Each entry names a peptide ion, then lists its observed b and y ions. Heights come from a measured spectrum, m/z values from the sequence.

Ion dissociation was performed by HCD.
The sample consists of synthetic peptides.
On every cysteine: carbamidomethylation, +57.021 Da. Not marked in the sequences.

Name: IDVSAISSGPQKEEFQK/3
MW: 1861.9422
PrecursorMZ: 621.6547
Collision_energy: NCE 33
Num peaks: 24
147.113 337 y1+
229.118 999 b2+
275.171 143 y2+
328.187 96 b3+
415.219 38 b4+
422.240 169 y3+
486.256 102 b5+
517.269 57 y8++
545.780 111 y9++
551.282 116 y4+
589.296 220 y10++
632.812 535 y11++
680.325 157 y5+
689.354 490 y12++
724.873 351 y13++
768.389 972 y14++
808.420 105 y6+
817.923 436 y15++
875.436 460 y16++
1033.531 166 y8+
1090.553 146 y9+
1177.585 162 y10+
1264.617 321 y11+
1377.701 67 y12+

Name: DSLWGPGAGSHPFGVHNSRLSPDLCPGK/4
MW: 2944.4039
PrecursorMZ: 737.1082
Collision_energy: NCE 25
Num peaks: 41
147.113 6 y1+
203.066 44 b2+
204.134 3 y2+
301.187 75 y3+
316.150 80 b3+
461.218 9 y4+
494.249 2 y13+++
502.230 61 b4+
559.251 59 b5+
574.302 38 y5+
615.319 2 y11++
627.653 21 y17+++
656.304 2 b6+
672.340 3 y12++
673.339 7 y18+++
702.350 3 y19+++
713.325 2 b7+
721.357 48 y20+++
733.347 4 b15++
740.870 8 y13++
745.036 19 y21+++
764.043 29 y22+++
784.362 4 b8+
786.381 7 y7+
790.404 9 y14++
791.377 5 b23+++
796.394 470 y23+++
815.401 999 y24+++
818.915 6 y15++
873.413 1 y8+
877.428 443 y25+++
892.449 4 y16++
915.122 22 y26+++
940.975 73 y17++
1009.505 11 y18++
1053.021 7 y19++
1065.475 1 b11+
1081.532 17 y20++
1117.050 3 y21++
1145.561 5 y22++
1222.598 3 y24++

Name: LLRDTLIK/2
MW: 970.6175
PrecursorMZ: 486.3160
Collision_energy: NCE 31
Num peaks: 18
147.113 632 y1+
227.175 22 b2+
260.197 217 y2+
300.179 28 b5++
356.721 26 b6++
373.232 6 y6++
373.281 10 y3+
383.277 28 b3+
413.263 5 b7++
429.774 20 y7++
474.329 84 y4+
498.303 144 b4+
589.356 14 y5+
599.351 217 b5+
712.435 999 b6+
745.457 26 y6+
825.519 562 b7+
858.541 21 y7+

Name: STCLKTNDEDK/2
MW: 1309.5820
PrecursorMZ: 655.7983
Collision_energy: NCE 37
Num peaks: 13
147.113 999 y1+
189.087 136 b2+
262.140 734 y2+
349.118 297 b3+
391.182 125 y3+
506.209 108 y4+
561.758 296 y9++
612.282 132 y10++
620.252 385 y5+
721.300 888 y6+
849.395 722 y7+
962.479 457 y8+
1122.510 138 y9+

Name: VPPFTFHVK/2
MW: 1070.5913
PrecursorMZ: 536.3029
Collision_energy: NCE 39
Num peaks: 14
147.113 260 y1+
197.128 332 b2+
246.181 183 y2+
294.181 7 b3+
383.240 450 y3+
413.716 10 b7++
438.242 434 y7++
486.769 433 y8++
530.309 163 y4+
631.356 332 y5+
778.425 324 y6+
826.425 67 b7+
875.477 999 y7+
972.530 60 y8+

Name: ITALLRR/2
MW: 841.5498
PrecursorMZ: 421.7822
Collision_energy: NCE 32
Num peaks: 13
175.119 887 y1+
215.139 268 b2+
279.198 94 y4++
286.176 109 b3+
314.716 280 y5++
331.220 85 y2+
365.240 999 y6++
399.260 69 b4+
444.304 158 y3+
557.388 172 y4+
628.425 483 y5+
668.445 245 b6+
729.473 422 y6+

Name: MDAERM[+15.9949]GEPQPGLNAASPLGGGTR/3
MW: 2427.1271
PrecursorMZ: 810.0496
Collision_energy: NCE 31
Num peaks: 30
175.119 80 y1+
247.075 117 b2+
318.112 47 b3+
329.188 100 y7++
372.704 38 y8++
390.210 62 y4+
408.222 32 y9++
447.231 227 y5+
468.681 121 b8++
517.208 80 b9++
560.315 78 y6+
581.237 91 b10++
603.255 64 b5+
634.341 460 y14++
657.368 970 y7+
658.274 43 b12++
714.816 63 b13++
744.400 910 y8+
746.897 35 y16++
750.291 39 b6+
815.437 999 y9+
886.474 584 y10+
936.355 902 b8+
1000.517 913 y11+
1113.601 117 y12+
1161.466 858 b10+
1170.623 144 y13+
1267.675 680 y14+
1315.541 73 b12+
1428.625 59 b13+

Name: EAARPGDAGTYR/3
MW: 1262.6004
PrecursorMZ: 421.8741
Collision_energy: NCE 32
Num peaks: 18
169.595 8 y2++
175.119 357 y1+
201.087 81 b2+
220.119 40 y3++
338.182 408 y2+
418.698 116 y8++
428.225 9 b4+
439.230 335 y3+
496.251 999 y4+
496.749 144 y9++
532.268 489 y10++
567.289 510 y5+
567.786 213 y11++
582.299 18 b6+
682.315 113 y6+
697.326 29 b7+
739.337 201 y7+
836.390 203 y8+

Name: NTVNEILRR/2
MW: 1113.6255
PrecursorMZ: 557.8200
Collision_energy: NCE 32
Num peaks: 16
175.119 999 y1+
216.098 719 b2+
279.198 91 y4++
315.166 136 b3+
331.220 47 y2+
343.719 35 y5++
400.741 105 y6++
429.209 55 b4+
444.304 72 y3+
450.275 318 y7++
500.799 267 y8++
671.336 41 b6+
686.431 79 y5+
800.474 287 y6+
899.542 99 y7+
940.521 428 b8+